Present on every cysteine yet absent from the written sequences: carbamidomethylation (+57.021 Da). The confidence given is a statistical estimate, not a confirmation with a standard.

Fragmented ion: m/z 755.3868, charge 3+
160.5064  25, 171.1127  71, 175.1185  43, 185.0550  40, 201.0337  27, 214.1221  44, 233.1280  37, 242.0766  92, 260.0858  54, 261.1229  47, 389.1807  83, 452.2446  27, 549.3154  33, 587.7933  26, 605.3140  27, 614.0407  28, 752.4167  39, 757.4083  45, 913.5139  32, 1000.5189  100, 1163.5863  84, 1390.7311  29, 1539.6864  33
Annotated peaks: 175.1185 is y1; 549.3154 is y5; 757.4083 is y7; 913.5139 is y9; 1000.5189 is y10; 1163.5863 is y11; 1390.7311 is y13; 752.4167 is y14²⁺; 260.0858 is b3; 185.0550 is b2-H2O; 242.0766 is b3-H2O; 171.1127 is int. GL; 233.1280 is int. PY-CO; 261.1229 is int. PY; 389.1807 is int. PYQ
Peptide: DSGLPYQINLYSGVAHGFAVR
P(correct): 0.90
Modified residues: none
Elemental formula: C103H154N28O30
Calculated mass: 2263.1386 Da
Error: +0.0 ppm
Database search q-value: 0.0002
Protein: Dienelactone hydrolase domain-containing protein (ASPBRDRAFT_26792, A0A1L9UXA9)
Protein positions: 207-227
Species: Aspergillus brasiliensis
Residues the ladder does not order: D1-G3, L4-Q7, N9-L10, G13-V14, A15-H16, G17-V20

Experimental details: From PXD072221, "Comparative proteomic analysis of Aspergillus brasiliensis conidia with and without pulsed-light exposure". Sample species: Aspergillus brasiliensis CBS 101740. Digestion protease: trypsin. Measurements were performed with Q Exactive HF as the instrument.